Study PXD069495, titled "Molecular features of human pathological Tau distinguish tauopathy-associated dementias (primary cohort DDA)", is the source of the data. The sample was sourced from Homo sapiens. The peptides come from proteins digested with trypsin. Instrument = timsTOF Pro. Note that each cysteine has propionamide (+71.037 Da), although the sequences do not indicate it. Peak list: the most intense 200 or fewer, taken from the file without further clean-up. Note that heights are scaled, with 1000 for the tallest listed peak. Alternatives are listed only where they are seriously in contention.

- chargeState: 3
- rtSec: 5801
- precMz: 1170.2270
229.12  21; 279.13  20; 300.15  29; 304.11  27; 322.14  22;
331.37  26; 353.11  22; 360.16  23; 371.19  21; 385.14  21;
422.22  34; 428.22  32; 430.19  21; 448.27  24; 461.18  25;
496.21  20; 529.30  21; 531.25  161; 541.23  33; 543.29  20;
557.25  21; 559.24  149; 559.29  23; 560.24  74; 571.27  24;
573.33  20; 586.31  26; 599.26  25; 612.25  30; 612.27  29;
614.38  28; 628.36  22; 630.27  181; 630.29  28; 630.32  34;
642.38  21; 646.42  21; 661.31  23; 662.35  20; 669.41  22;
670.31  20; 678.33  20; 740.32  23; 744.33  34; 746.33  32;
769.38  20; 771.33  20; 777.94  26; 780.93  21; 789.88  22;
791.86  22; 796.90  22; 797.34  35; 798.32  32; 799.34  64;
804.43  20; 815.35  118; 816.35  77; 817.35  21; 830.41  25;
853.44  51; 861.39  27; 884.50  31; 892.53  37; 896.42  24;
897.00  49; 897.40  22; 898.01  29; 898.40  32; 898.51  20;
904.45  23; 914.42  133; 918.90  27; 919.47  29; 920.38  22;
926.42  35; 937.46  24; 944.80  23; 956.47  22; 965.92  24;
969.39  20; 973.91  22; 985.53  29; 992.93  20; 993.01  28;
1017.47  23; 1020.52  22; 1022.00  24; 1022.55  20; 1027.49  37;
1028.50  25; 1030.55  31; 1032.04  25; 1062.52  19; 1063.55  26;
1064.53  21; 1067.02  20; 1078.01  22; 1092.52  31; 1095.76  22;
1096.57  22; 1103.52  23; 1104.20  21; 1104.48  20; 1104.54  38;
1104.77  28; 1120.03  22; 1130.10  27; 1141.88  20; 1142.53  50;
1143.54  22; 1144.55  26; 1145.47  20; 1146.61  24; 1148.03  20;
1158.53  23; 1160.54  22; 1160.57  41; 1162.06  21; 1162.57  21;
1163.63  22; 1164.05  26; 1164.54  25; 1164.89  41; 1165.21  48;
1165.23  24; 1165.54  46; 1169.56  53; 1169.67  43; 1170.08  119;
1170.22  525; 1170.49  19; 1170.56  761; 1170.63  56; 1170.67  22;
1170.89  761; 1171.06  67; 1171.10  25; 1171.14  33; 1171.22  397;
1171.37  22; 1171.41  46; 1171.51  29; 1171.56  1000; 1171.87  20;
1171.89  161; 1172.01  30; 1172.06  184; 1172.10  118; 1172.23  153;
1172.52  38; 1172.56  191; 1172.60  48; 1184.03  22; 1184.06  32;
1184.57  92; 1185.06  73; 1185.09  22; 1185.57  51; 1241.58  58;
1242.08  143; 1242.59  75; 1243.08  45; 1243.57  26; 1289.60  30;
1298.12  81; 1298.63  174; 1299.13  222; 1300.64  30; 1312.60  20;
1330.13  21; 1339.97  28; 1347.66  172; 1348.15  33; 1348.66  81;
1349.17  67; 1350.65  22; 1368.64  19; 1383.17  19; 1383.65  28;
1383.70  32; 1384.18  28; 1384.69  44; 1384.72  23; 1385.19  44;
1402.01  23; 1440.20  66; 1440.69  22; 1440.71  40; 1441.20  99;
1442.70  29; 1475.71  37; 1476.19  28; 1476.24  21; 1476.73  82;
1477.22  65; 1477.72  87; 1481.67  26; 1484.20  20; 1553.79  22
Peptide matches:
* AEGSDVANAVLDGADCIMLSGETAKGDYPLEAVR (fairly high, 90%)
PTMs: only the fixed ones | Formula: C147H238N40O55S2 | Precursor mass error: +2.7 ppm | Bond coverage: 12 of 33 | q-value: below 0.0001 | From protein: Pyruvate kinase PKM (PKM, P14618) | Location: 343-376 | Measured neutral mass: 3507.659 Da | Residues the ladder does not order: A1-E2, G3-V6, G13-A14, C16-M18, S20-R34
What each peak is: {"229.12": "y4-NH3++", "300.15": "int EAV", "541.23": "b6-H2O", "559.24": "b6", "560.24": "b6 isotope", "612.27": "b7-H2O", "630.27": "b7", "744.33": "b8", "796.90": "y15++", "797.34": "b9-H2O", "798.32": "b9-NH3", "815.35": "b9", "816.35": "b9 isotope", "817.35": "b9 2nd isotope", "853.44": "y16++", "896.42": "b10-H2O", "897.40": "b10-NH3", "914.42": "b10", "1027.49": "b11", "1028.50": "b11 isotope", "1062.52": "y19++", "1103.52": "y32+++", "1120.03": "y20++", "1142.53": "b12", "1143.54": "b12 isotope", "1170.22": "precursor+++", "1170.56": "precursor+++ isotope", "1170.89": "precursor+++ 2nd isotope", "1184.06": "y22++", "1241.58": "y23++", "1242.08": "y23++ isotope", "1242.59": "y23++ 2nd isotope", "1289.60": "y24-NH3++", "1298.12": "y24++", "1298.63": "y24++ isotope", "1299.13": "y24++ 2nd isotope", "1347.66": "y25++", "1348.15": "y25++ isotope", "1348.66": "y25++ 2nd isotope", "1349.17": "y25++ 3rd isotope", "1383.17": "y26++", "1440.20": "y27++", "1440.69": "y27++ isotope", "1440.71": "y27++ isotope", "1475.71": "y28++"}